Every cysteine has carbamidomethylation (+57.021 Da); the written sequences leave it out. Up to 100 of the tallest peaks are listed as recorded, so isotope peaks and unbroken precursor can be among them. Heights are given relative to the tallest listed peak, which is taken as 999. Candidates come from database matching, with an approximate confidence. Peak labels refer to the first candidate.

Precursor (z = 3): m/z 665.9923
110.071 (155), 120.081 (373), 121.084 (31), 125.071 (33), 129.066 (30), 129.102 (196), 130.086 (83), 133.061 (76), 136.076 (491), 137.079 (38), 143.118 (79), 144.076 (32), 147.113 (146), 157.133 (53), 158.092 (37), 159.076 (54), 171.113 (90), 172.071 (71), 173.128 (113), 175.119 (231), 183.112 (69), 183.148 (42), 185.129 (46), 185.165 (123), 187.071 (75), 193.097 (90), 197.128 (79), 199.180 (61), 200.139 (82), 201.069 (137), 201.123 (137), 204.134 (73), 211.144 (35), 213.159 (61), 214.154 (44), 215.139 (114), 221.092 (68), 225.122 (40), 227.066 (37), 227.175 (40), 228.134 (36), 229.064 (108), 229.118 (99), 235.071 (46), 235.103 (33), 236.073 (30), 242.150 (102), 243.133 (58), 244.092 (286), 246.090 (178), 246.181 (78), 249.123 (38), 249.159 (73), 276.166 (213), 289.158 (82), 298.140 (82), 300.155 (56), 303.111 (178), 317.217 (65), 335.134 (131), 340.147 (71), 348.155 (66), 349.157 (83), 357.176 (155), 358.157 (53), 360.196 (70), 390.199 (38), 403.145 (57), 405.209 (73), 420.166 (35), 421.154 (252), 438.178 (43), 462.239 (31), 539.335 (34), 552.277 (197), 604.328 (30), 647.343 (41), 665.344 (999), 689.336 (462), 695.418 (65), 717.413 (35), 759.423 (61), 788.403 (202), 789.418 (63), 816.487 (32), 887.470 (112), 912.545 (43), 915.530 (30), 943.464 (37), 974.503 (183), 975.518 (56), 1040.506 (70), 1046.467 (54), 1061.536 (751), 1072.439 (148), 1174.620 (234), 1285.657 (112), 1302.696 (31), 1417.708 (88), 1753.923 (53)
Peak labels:
175.119 → y1
276.166 → y2
405.209 → y3
552.277 → y4
689.336 → y5
788.403 → y6
887.470 → y7
974.503 → y8
1061.536 → y9
1174.620 → y10
1417.708 → y12
246.090 → b2
303.111 → b3
158.092 → y1-NH3
1285.657 → y11-NH3
229.064 → b2-NH3
144.076 → internal NG-CO
172.071 → internal NG
173.128 → internal IS-CO
183.112 → internal IS-H2O
193.097 → internal GY-CO
201.123 → internal IS
214.154 → internal QI-CO
221.092 → internal GY
229.118 → internal ID
242.150 → internal QI
244.092 → internal DQ
335.134 → internal NGY
357.176 → internal IDQ
110.071 → imm(H)
120.081 → imm(F)
136.076 → imm(Y)
121.084 → imm(F) isotope
137.079 → imm(Y) isotope
Best hit: MNGYIDQISSVVHFETR
Assignment confidence: 99%
Other contenders: none found
Error: +1.5 ppm

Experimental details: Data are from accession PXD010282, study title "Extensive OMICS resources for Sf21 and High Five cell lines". Species in the dataset: Spodoptera frugiperda and Trichoplusia ni. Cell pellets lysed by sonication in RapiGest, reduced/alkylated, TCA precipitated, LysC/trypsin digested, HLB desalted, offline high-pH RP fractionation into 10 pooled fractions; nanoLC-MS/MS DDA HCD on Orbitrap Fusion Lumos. Experimental condition: strain: Sf21; material: cells; extract: tryptic peptides, high pH reversed-phase prefractionated; method: MaxQuant Andromeda peak list, HCD FTMS. Protein digestion was performed with trypsin. Peaks come from MaxQuant's processed lists, in which most multiply charged fragments are given as 1+.